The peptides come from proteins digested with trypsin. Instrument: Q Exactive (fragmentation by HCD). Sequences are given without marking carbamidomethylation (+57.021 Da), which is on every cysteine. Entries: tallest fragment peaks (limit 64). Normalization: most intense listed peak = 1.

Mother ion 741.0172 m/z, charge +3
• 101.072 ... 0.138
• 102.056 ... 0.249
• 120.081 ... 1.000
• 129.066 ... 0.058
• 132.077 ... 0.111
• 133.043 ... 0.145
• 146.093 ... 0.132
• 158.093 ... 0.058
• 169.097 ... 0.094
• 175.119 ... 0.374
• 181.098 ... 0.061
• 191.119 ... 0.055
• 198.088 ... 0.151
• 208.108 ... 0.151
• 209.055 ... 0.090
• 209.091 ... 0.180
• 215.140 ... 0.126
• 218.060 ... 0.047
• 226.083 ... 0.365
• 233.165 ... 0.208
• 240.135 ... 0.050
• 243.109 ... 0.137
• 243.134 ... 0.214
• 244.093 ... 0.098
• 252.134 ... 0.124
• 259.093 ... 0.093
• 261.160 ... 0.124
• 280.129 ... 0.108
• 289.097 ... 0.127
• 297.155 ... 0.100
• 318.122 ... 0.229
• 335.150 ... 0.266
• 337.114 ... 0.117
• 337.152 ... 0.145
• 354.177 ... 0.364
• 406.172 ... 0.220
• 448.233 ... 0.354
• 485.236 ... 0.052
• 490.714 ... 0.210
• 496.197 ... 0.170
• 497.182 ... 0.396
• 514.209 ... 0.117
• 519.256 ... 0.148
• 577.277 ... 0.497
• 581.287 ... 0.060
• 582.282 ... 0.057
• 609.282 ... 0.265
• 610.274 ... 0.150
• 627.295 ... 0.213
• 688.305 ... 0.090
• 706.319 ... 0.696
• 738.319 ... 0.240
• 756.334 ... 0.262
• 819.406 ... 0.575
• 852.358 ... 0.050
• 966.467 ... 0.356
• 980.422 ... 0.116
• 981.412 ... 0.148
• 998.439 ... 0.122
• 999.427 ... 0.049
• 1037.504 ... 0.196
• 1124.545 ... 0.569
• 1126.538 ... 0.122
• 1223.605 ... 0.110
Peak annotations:
y1 +R: 175.119
y2 +C: 335.150
y3 +I: 448.233
y4 +E: 577.277
y5 +E: 706.319
y6 +L: 819.406
y7 +F: 966.467
y8 +A: 1037.504
y8(2+): 519.256
y9 +S: 1124.545
y10 +V: 1223.605
b3 +QPA: 297.155
b4 +G: 354.177
b5 +C: 514.209
b6 +L: 627.295
b7 +E: 756.334
b9 +NQ: 998.439
y1-NH3: 158.093
y2-NH3: 318.122
y5-H2O: 688.305
b2-H2O: 208.108
b2-NH3: 209.091
b3-NH3: 280.129
b4-NH3: 337.152
b5-H2O: 496.197
b5-NH3: 497.182
b6-H2O: 609.282
b6-NH3: 610.274
b7-H2O: 738.319
b8-H2O: 852.358
b9-H2O: 980.422
b9-NH3: 981.412
a1: 101.072
internal AG: 129.066
internal PA: 169.097
internal LE-CO: 215.140
internal GC: 218.060
internal EN-H2O: 226.083
internal FL-CO: 233.165
internal NQ: 243.109
internal LE: 243.134
internal EN: 244.093
internal EE: 259.093
internal FL: 261.160
internal AGC: 289.097
internal LENQ: 485.236
E immonium: 102.056
F immonium: 120.081
C(cam) immonium: 133.043
Best candidate: QPAGCLENQVSAFLEEICR
Assignment confidence: 99%
Other possibilities: n/a
Modifications: only the fixed ones
Calculated monoisotopic mass: 2220.0303 Da
Error: -0.3 ppm
Explained intensity: 87%
Bond coverage: 15 of 18
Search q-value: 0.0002
Observed mass: 2220.030 Da